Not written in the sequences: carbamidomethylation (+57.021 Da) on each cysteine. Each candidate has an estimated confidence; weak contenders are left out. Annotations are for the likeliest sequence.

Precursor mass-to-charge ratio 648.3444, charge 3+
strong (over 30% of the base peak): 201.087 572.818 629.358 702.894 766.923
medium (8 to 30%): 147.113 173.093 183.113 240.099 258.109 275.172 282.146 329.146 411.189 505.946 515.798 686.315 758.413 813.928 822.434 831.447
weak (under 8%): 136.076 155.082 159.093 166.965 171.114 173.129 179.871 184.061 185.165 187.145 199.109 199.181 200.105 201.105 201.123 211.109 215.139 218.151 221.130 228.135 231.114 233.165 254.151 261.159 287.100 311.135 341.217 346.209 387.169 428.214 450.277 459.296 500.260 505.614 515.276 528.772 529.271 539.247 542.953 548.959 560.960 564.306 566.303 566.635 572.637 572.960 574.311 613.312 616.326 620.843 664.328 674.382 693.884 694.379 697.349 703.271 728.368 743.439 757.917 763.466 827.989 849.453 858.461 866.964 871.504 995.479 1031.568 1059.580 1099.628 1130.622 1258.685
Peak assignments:
y14²⁺: 702.89
y15²⁺: 766.92
y13²⁺: 629.36
y12²⁺: 572.82
internal-AE: 201.09
y15-NH3²⁺: 758.41
b3: 282.15
y11²⁺: 515.80
a2: 183.11
b4: 411.19
y16²⁺: 831.45
y1: 147.11
internal-AEQ: 329.15
internal-EQ: 258.11
internal-EQ-H2O: 240.10
b6: 686.32
y3: 275.17
internal-AE-CO: 173.09
y16-H2O²⁺: 822.43
y17²⁺: 866.96
y10²⁺: 450.28
b5: 539.25
y4: 346.21
internal-AEQ-H2O: 311.14
y9: 743.44
a3: 254.15
b2: 211.11
y14-NH3²⁺: 694.38
y2: 218.15
internal-VAEQ: 428.21
internal-FL-CO: 233.17
y13-NH3²⁺: 620.84
internal-AGA: 200.11
internal-FL: 261.16
internal-VA: 171.11
y2-NH3: 201.12
y5: 459.30
y12-NH3²⁺: 564.31
internal-LNMR: 515.28
internal-LN: 228.14
internal-GLGL: 341.22
Call: (pyro)-QVAEQFLNMRGGLGLAGAK (99%)
Mods: cyclisation to pyroglutamate on the N-terminus
Bond coverage: 14 of 18
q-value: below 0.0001
Taxon: Mus musculus
Residues whose order the peaks leave open: Q1-V2, G11-G14

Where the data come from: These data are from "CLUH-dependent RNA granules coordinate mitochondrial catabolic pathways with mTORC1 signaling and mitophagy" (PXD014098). organism=Mus musculus. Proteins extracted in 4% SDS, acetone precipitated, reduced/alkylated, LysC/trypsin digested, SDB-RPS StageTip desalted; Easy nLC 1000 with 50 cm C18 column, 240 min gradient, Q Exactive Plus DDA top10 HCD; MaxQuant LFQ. The sample: material: primary hepatocytes; genotype: liver-specific Cluh knockout. The proteins were cleaved with trypsin. Fragmentation used: HCD.